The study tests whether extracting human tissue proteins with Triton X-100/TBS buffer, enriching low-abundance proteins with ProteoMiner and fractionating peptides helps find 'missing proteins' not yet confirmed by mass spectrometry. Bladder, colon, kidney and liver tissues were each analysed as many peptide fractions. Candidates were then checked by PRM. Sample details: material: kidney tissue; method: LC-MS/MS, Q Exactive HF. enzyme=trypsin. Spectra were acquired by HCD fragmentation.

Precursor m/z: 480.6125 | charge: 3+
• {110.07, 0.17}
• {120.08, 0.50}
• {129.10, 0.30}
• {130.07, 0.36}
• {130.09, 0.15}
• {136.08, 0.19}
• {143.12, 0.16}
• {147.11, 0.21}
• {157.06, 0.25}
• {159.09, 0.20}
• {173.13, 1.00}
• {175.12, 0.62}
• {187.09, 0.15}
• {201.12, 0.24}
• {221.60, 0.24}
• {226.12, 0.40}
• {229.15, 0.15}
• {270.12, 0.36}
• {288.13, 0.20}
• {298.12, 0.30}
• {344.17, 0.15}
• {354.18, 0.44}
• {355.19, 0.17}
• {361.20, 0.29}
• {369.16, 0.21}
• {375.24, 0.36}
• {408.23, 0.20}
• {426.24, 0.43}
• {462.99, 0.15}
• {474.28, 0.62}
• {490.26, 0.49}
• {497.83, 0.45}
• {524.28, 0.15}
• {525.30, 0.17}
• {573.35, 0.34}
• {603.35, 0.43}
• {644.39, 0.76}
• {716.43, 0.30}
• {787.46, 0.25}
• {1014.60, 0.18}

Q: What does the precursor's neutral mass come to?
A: 1438.816 Da, calculated as (m/z − 1.00728) × 3.

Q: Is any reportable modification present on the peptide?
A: No reportable modification.

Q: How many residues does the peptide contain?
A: 13 residues.

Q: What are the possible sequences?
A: TVPQQVALLDSLR
Reliability: confident, 98%

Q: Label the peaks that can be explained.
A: a2 at 173.13, y1 at 175.12, b2 at 201.12, int. PQQ at 354.18, y3 at 375.24, b4-H2O at 408.23, b4 at 426.24, y4 at 490.26, int. PQQVA at 524.28, y5 at 603.35, y6 at 716.43, y7 at 787.46, y9 at 1014.60